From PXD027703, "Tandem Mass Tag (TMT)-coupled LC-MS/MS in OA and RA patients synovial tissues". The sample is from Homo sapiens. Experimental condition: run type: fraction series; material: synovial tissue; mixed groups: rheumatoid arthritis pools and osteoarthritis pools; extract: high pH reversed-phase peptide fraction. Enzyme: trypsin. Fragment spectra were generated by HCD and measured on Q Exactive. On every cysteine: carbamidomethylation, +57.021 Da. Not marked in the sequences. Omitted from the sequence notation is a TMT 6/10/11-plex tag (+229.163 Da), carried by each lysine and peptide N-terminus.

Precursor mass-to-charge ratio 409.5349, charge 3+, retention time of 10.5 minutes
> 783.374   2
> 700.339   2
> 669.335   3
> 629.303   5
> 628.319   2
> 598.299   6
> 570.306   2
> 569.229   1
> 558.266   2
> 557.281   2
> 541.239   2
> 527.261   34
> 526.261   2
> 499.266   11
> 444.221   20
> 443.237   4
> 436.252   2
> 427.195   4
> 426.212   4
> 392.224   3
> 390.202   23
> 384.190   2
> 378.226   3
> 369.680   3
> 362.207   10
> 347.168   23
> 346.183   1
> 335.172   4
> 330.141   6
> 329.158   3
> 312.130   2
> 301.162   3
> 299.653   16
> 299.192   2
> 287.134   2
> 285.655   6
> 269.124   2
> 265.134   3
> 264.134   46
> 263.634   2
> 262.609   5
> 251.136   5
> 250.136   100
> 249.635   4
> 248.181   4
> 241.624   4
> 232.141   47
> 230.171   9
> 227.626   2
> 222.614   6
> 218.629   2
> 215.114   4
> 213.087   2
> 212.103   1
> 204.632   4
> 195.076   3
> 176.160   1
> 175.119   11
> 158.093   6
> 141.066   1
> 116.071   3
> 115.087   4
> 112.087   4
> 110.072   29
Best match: CHAANPN[Deamidated]GR (prob. 99%)
Formula: C46[13C]4H80N17[15N]O16S
Monoisotopic mass: 1225.5825 Da
Mass error: +0.3 ppm
From protein: Fibrinogen beta chain (FGB, P02675)
Location: 437-445
Species: Homo sapiens
Precursor neutral mass: 1225.583 Da
Stretches of unproven order: none
Ions assigned:
> 783.374   2 (b5)
> 700.339   2 (y7)
> 669.335   3 (b4)
> 629.303   5 (y6)
> 628.319   2 (unknown)
> 598.299   6 (b3)
> 570.306   2 (a3)
> 569.229   1 (unknown)
> 558.266   2 (y5)
> 557.281   2 (unknown)
> 541.239   2 (y5-NH3)
> 527.261   34 (b2)
> 526.261   2 (unknown)
> 499.266   11 (a2)
> 444.221   20 (y4)
> 443.237   4 (unknown)
> 436.252   2 (unknown)
> 427.195   4 (y4-NH3)
> 426.212   4 (y4-H2O)
> 392.224   3 (unknown)
> 390.202   23 (b1)
> 384.190   2 (unknown)
> 378.226   3 (unknown)
> 369.680   3 (unknown)
> 362.207   10 (a1)
> 347.168   23 (y3)
> 346.183   1 (unknown)
> 335.172   4 (b4^2)
> 330.141   6 (y3-NH3)
> 329.158   3 (y3-H2O)
> 312.130   2 (unknown)
> 301.162   3 (unknown)
> 299.653   16 (b3^2)
> 299.192   2 (unknown)
> 287.134   2 (unknown)
> 285.655   6 (unknown)
> 269.124   2 (unknown)
> 265.134   3 (unknown)
> 264.134   46 (b2^2)
> 263.634   2 (unknown)
> 262.609   5 (unknown)
> 251.136   5 (unknown)
> 250.136   100 (unknown)
> 249.635   4 (unknown)
> 248.181   4 (unknown)
> 241.624   4 (unknown)
> 232.141   47 (y2)
> 230.171   9 (cleaved tag)
> 227.626   2 (unknown)
> 222.614   6 (y4^2)
> 218.629   2 (unknown)
> 215.114   4 (y2-NH3)
> 213.087   2 (internal PN[Deamidated])
> 212.103   1 (internal NP)
> 204.632   4 (unknown)
> 195.076   3 (unknown)
> 176.160   1 (unknown)
> 175.119   11 (y1)
> 158.093   6 (y1-NH3)
> 141.066   1 (unknown)
> 116.071   3 (unknown)
> 115.087   4 (unknown)
> 112.087   4 (R-NH3 immonium)
> 110.072   29 (H immonium)